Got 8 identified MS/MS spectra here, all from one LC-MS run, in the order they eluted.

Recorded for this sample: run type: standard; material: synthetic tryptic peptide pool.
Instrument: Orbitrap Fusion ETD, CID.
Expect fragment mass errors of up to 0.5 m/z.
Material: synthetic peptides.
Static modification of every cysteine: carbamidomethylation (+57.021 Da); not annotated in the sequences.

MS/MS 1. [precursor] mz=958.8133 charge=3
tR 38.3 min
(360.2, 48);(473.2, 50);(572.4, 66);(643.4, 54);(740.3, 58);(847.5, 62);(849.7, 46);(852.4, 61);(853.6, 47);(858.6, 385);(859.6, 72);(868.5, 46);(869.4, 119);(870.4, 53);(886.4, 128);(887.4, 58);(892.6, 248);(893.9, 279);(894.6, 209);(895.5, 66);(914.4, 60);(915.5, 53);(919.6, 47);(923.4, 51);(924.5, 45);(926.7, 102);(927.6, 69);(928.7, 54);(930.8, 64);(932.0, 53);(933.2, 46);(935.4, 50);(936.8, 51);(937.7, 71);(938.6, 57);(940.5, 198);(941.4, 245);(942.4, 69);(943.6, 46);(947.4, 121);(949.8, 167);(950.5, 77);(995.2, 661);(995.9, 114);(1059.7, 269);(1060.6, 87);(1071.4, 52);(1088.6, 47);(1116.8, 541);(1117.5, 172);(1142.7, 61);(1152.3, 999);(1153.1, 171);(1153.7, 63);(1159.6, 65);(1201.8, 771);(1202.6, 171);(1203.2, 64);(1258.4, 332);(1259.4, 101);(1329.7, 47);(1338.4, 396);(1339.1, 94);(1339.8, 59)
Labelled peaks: 847.5 [y7] | 858.6 [y16 2+] | 893.9 [y17 2+ +A] | 995.2 [y19 2+ +AM] | 1059.7 [y20 2+ +E] | 1116.8 [y21 2+ +N] | 1152.3 [y22 2+ +A] | 1201.8 [y23 2+ +V] | 1258.4 [y24 2+ +I] | 1338.4 [y25 2+ +C] | 892.6 [y25 3+] | 360.2 [b3 +AQC] | 473.2 [b4 +I] | 643.4 [b6 +VA] | 886.4 [b8 +NE] | 1088.6 [b10 +AM] | 1159.6 [b11 +A] | 1202.6 [y11-NH3] | 740.3 [b7-NH3] | 868.5 [b8-H2O] | 869.4 [b8-NH3] | 940.5 [b9-NH3] | 1071.4 [b10-NH3] | 870.4 [b8-NH3 isotope] | 887.4 [b8 isotope]
Ranking:
1. AQCIVANEAMAPVVNSAVSDCPTLKTK [probable, 90%]
Modifications: only the fixed ones
Chemical formula: C120H204N34O41S3
Measured neutral mass: 2873.418 Da

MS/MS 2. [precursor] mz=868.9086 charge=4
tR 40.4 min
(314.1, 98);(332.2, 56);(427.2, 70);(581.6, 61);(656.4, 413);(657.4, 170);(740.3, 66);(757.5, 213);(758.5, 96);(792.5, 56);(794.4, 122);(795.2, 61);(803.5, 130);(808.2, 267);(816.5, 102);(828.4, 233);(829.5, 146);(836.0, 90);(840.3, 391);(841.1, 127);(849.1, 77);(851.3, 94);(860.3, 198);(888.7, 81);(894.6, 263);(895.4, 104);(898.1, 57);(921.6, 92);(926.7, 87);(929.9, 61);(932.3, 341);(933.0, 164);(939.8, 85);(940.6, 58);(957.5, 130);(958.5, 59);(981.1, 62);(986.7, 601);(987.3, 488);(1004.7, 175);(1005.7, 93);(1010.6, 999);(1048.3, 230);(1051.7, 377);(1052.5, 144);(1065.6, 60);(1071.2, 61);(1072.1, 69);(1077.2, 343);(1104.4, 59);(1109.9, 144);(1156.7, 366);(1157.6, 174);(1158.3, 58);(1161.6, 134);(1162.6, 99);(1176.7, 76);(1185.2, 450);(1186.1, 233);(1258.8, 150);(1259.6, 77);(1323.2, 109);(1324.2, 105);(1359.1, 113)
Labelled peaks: 656.4 [y6] | 757.5 [y7 +T] | 828.4 [y8 +A] | 957.5 [y9 +E] | 1161.6 [y11 +GF] | 581.6 [y11 2+] | 921.6 [y16 2+] | 794.4 [y20 3+] | 894.6 [y22 3+ +YH] | 932.3 [y23 3+ +I] | 986.7 [y24 3+ +Y] | 1010.6 [y25 3+ +A] | 1077.2 [y27 3+ +SL] | 792.5 [b7] | 816.5 [b13 2+] | 898.1 [b14 2+ +Y] | 1051.7 [b16 2+ +FC] | 1156.7 [b18 2+ +PI] | 1185.2 [b19 2+ +G] | 1258.8 [b20 2+ +F] | 1323.2 [b21 2+ +E] | 740.3 [y7-NH3] | 427.2 [b4-H2O] | 314.1 [y3-H2O or b3-H2O] | 840.3 [y15 2+ or y21 3+] | 657.4 [y6 isotope] | 758.5 [y7 isotope] | 829.5 [y8 isotope] | 958.5 [y9 isotope] | 1162.6 [y11 isotope]
Ranking:
1. DESLAYIYHCQNHYFCPIGFEATPVKANK [confident, 99%]
Modifications: only the fixed ones
Chemical formula: C157H226N40O46S2
Measured neutral mass: 3471.605 Da

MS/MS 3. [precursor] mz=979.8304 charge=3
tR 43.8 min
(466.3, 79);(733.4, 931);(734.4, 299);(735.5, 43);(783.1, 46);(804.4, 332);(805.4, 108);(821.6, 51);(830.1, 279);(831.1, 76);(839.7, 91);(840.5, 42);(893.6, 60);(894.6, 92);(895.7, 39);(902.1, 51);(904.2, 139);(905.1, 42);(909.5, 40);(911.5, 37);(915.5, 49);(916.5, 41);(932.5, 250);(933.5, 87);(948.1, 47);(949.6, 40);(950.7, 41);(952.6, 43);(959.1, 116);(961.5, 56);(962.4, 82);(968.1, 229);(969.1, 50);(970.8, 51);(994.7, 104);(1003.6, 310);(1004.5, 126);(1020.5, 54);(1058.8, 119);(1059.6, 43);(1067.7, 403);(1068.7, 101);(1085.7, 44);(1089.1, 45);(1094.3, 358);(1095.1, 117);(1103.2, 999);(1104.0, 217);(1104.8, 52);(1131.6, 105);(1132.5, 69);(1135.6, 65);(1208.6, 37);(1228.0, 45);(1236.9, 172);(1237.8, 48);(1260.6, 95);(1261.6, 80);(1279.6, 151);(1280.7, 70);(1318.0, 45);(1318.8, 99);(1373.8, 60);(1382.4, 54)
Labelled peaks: 466.3 [y3 +YQR] | 733.4 [y6 +PGL] | 804.4 [y7 +A] | 932.5 [y8 +Q] | 1131.6 [y10 +QA] | 1260.6 [y11 +E] | 1373.8 [y12 +L] | 830.1 [y15 2+ +PGM] | 902.1 [y17 2+ +GS] | 1020.5 [b10] | 1135.6 [b11 +D] | 1279.6 [b13 +GS] | 783.1 [b16 2+ +PGM] | 839.7 [b17 2+ +L] | 904.2 [b18 2+ +E] | 968.1 [b19 2+ +Q] | 1067.7 [b21 2+ +AQ] | 1103.2 [b22 2+ +A] | 1236.9 [b25 2+ +PGL] | 1382.4 [b27 2+ +YQ] | 915.5 [y8-NH3] | 959.1 [b19-H2O 2+] | 994.7 [b20-H2O 2+] | 1094.3 [b22-H2O 2+] | 1003.6 [y9 or b20 2+] | 734.4 [y6 isotope] | 805.4 [y7 isotope] | 933.5 [y8 isotope] | 1132.5 [y10 isotope] | 1280.7 [b13 isotope]
Ranking:
1. APGFLQLHGVDGSPGMLEQAQAPGLYQR [probable, 90%]
Modifications: none
Chemical formula: C130H201N37O39S
Measured neutral mass: 2936.469 Da

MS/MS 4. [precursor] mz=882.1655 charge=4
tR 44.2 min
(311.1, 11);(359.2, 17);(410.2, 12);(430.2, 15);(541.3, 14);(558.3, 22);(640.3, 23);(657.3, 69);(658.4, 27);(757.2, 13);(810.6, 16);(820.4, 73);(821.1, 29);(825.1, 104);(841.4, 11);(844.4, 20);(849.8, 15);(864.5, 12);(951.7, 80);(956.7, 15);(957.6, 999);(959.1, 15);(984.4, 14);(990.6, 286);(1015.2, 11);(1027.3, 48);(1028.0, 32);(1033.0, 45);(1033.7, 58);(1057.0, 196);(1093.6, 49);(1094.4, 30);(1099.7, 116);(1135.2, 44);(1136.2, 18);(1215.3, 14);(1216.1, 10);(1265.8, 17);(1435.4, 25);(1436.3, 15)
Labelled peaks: 1135.2 [y18 2+] | 1435.4 [y23 2+] | 957.6 [y23 3+] | 990.6 [y24 3+ +V] | 1033.0 [y25 3+ +Q] | 558.3 [b5] | 657.3 [b6 +V] | 640.3 [b6-NH3]
Ranking:
1. MVQAQVPNQTCPNTVWKIDDLMDWHQENK [probable, 90%]
Modifications: only the fixed ones
Chemical formula: C152H233N43O48S3
Measured neutral mass: 3524.633 Da

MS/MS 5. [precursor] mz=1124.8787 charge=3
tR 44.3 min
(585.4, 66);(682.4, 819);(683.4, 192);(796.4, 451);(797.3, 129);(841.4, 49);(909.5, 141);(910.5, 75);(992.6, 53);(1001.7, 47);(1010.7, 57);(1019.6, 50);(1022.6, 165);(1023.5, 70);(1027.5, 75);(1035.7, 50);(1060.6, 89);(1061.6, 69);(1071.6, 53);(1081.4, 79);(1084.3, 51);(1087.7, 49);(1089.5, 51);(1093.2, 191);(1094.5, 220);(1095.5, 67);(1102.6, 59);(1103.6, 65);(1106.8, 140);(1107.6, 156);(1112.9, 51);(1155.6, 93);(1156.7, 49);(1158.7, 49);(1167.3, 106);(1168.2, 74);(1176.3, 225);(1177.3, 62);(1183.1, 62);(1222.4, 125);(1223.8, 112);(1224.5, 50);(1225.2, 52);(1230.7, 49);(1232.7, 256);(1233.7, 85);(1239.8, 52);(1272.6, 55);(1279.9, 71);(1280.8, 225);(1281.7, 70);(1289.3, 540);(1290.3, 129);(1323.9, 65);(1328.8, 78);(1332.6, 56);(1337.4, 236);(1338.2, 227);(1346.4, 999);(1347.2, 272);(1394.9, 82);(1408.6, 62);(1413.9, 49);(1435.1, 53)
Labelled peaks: 585.4 [y5] | 682.4 [y6 +P] | 796.4 [y7 +N] | 909.5 [y8 +I] | 1022.6 [y9 +L] | 1413.9 [y24 2+] | 1408.6 [b12] | 1001.7 [b17 2+] | 1176.3 [b20 2+ +SYV] | 1232.7 [b21 2+ +L] | 1289.3 [b22 2+ +I] | 1346.4 [b23 2+ +N] | 1394.9 [b24 2+ +P] | 1103.6 [y10-H2O] | 1167.3 [b20-H2O 2+] | 1223.8 [b21-H2O 2+] | 1337.4 [b23-H2O 2+] | 683.4 [y6 isotope] | 797.3 [y7 isotope] | 910.5 [y8 isotope] | 1023.5 [y9 isotope]
Ranking:
1. VNLGYLQDEM[+15.9949]NDHQNTLSYVLINPPPDTR [probable, 90%]
Modifications: oxidation on M10
Chemical formula: C146H226N40O50S
Measured neutral mass: 3371.614 Da

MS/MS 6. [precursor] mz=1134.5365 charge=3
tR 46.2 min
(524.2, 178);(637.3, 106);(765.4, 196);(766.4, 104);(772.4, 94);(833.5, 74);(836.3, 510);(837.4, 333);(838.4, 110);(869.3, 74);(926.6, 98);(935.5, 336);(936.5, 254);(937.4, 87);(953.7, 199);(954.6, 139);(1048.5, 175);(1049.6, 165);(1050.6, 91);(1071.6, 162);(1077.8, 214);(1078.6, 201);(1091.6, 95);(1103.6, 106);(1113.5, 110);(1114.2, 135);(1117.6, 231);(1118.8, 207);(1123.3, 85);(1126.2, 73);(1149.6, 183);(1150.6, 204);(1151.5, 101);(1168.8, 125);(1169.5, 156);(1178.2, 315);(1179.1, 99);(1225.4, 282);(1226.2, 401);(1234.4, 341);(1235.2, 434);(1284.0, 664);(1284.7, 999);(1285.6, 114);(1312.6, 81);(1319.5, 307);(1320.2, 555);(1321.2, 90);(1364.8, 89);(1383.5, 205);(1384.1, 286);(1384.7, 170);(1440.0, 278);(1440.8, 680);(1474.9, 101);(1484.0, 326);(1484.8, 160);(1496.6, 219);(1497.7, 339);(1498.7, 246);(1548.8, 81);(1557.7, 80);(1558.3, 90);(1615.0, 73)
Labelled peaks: 524.2 [y4] | 637.3 [y5 +L] | 765.4 [y6 +Q] | 836.3 [y7 +A] | 935.5 [y8 +V] | 1048.5 [y9 +L] | 1149.6 [y10 +T] | 869.3 [y16 2+] | 953.7 [y18 2+ +PA] | 1496.6 [b11] | 1077.8 [b18 2+] | 1234.4 [b21 2+ +VTL] | 1284.0 [b22 2+ +V] | 1319.5 [b23 2+ +A] | 1383.5 [b24 2+ +Q] | 1440.0 [b25 2+ +L] | 766.4 [y6 isotope] | 837.4 [y7 isotope] | 936.5 [y8 isotope]
Ranking:
1. THLYFLHYEYEPAADSTDVTLVAQLSM[+15.9949]DR [probable, 90%]
Modifications: oxidation on M27
Chemical formula: C152H225N37O50S
Measured neutral mass: 3400.588 Da

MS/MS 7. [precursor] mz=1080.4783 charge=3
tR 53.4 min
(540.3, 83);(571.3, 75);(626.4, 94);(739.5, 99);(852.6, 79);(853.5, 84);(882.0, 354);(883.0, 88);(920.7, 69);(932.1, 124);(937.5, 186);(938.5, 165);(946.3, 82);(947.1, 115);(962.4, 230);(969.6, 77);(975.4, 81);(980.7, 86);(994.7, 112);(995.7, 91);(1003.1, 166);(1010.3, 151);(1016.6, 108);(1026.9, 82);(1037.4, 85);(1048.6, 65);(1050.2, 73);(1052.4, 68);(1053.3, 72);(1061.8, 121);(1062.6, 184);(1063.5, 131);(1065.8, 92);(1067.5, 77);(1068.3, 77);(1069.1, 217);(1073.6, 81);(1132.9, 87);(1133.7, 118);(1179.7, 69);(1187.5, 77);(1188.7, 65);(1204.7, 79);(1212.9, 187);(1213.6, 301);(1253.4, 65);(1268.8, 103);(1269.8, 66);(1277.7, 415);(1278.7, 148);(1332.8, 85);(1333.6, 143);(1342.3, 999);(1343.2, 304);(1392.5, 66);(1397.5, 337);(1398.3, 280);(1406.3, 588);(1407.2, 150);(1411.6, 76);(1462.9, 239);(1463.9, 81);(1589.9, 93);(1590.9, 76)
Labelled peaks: 1073.6 [y10] | 1187.5 [y11 +N] | 1411.6 [y13 +SH] | 853.5 [y15 2+ +FF] | 882.0 [y16 2+ +G] | 946.3 [y17 2+ +E] | 1003.1 [y18 2+ +L] | 1277.7 [y22 2+] | 1342.3 [y23 2+ +E] | 1406.3 [y24 2+ +Q] | 1462.9 [y25 2+ +L] | 1061.8 [y28 3+ +SGN] | 975.4 [b9] | 739.5 [b13 2+] | 1026.9 [b18 2+] | 540.3 [b6-NH3] | 1132.9 [b20 2+ or y20 2+] | 1212.9 [b21 2+ or y21 2+] | 1268.8 [y22-H2O 2+ or b22 2+] | 1188.7 [y11 isotope]
Ranking:
1. GSGNLQEECEMLEGFFSHNPCLTEAIAAK [probable, 90%]
Modifications: only the fixed ones
Chemical formula: C137H211N37O48S3
Measured neutral mass: 3238.413 Da

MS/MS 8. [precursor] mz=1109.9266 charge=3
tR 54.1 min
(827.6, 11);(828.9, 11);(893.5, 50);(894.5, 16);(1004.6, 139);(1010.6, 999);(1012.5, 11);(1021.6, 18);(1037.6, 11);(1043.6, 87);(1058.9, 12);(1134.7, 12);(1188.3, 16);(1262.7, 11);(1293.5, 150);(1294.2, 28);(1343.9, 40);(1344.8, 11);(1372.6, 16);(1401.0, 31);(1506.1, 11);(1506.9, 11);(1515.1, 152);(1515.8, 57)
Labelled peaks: 893.5 [y8] | 1293.5 [y23 2+] | 1343.9 [y24 2+ +T] | 1515.1 [y27 2+ +PMN] | 1010.6 [y27 3+] | 1043.6 [y28 3+ +V] | 894.5 [y8 isotope]
Ranking:
1. SLVPMNTPICVVCEAPLALQLQPQASLHLK [probable, 90%]
Modifications: only the fixed ones
Chemical formula: C147H247N39O42S3
Measured neutral mass: 3326.758 Da